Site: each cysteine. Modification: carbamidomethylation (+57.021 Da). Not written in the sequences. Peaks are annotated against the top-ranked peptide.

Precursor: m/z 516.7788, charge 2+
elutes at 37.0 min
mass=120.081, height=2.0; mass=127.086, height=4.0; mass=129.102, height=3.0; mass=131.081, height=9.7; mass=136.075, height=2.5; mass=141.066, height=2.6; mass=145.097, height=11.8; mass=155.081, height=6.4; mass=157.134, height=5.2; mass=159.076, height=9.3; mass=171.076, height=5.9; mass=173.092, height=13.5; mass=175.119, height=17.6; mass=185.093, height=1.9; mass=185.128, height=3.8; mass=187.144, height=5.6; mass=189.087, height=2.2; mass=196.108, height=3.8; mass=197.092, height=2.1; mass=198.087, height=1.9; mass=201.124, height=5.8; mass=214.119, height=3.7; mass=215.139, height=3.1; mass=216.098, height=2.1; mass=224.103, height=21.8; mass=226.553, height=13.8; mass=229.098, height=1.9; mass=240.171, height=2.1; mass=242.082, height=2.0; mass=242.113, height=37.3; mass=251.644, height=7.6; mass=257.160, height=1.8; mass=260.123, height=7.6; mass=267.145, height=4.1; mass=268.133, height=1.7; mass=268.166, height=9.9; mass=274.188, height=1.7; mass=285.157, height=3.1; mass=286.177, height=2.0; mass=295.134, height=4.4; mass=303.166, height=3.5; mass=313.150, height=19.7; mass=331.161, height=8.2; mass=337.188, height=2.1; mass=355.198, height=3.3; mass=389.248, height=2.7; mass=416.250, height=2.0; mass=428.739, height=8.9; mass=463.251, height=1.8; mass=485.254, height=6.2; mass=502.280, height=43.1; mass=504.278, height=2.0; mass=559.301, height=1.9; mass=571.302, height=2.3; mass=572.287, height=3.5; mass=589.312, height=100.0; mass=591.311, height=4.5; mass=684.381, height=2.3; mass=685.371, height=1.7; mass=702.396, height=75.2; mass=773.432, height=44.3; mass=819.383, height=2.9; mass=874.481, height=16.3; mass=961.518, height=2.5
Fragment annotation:
y1 175.119
y2 274.188
y4 502.280
y5 589.312
y6 702.396
y7 773.432
y8 874.481
y9 961.518
b2 159.076
b3 260.123
b4 331.161
y2-NH3 257.160
y4-NH3 485.254
y5-H2O 571.302
y5-NH3 572.287
y6-H2O 684.381
y6-NH3 685.371
y8-H2O++ 428.739
b2-H2O 141.066
b3-H2O 242.113
b4-H2O 313.150
a2 131.081
a4 303.166
TA-CO internal 145.097
TA-H2O internal 155.081
AI-CO internal 157.134
ST-H2O internal 171.076
TA internal 173.092
SP internal 185.093
AI internal 185.128
ST internal 189.087
IS internal 201.124
PM internal 229.098
TAI-H2O internal 268.166
TAI internal 286.177
Plausible peptides: {"ASTAISPMVR": 0.99}
Modifications: none | Bonds covered: 8 of 9 | Protein: DegV family protein (CBS1_00640, A0ABX5QPT9) | Protein's organism: Fervidobacterium changbaicum | Precursor neutral mass: 1031.543 Da

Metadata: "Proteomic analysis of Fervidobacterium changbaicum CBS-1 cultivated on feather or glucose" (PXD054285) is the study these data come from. Sampled organism(s): Fervidobacterium changbaicum. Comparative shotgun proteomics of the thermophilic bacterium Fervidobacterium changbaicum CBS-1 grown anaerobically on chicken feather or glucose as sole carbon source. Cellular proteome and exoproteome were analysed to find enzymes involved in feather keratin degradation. The sample: strain: CBS-1; genome: CP026721. The protease here was trypsin. Acquired on Orbitrap Exploris 480.